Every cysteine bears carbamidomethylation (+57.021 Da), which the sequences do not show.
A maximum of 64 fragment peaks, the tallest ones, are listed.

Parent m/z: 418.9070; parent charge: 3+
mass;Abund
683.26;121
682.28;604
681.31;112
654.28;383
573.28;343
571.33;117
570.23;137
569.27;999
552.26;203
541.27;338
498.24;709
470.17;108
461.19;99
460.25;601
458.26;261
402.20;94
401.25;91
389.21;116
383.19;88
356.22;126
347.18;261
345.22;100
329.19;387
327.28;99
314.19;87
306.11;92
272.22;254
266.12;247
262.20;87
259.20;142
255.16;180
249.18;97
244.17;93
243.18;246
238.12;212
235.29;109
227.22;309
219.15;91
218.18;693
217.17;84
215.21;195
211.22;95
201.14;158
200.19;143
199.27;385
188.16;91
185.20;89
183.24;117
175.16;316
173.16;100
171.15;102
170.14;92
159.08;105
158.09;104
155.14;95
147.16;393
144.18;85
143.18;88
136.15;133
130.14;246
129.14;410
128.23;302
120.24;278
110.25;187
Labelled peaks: 147.16 [y1], 218.18 [y2], 347.18 [y3], 460.25 [y4], 573.28 [y5], 272.22 [b2], 185.20 [b3 2+], 498.24 [b4], 569.27 [b5], 682.28 [b6], 129.14 [y1-H2O], 201.14 [y2-NH3], 255.16 [b2-NH3], 461.19 [y4 iso1], 570.23 [b5 iso1], 683.26 [b6 iso1]
Candidate: DRPEALILEAK (confidence 99%)
Formula: C55H95N15O18
Monoisotopic mass: 1253.6980 Da
Precursor error: +1.0 ppm
Protein: site-specific DNA-methyltransferase (adenine-specific) (SPN3US_0105, G5DEJ8)
Residues: 58-68
Protein's organism: Salmonella phage
Order taken from the database: D1-R2

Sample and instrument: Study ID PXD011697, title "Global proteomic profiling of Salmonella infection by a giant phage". This one is from Salmonella phage SPN3US. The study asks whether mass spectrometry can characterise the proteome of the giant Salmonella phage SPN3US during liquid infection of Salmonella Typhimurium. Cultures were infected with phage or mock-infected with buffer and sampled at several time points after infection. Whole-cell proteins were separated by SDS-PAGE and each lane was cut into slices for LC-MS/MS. Sample conditions: material: cells; medium: M9CA medium with glucose. The proteins underwent trypsin digestion. The mass spectrometer used for acquisition was Orbitrap Fusion Lumos. MS2 resolution: low (0.5 m/z tolerance).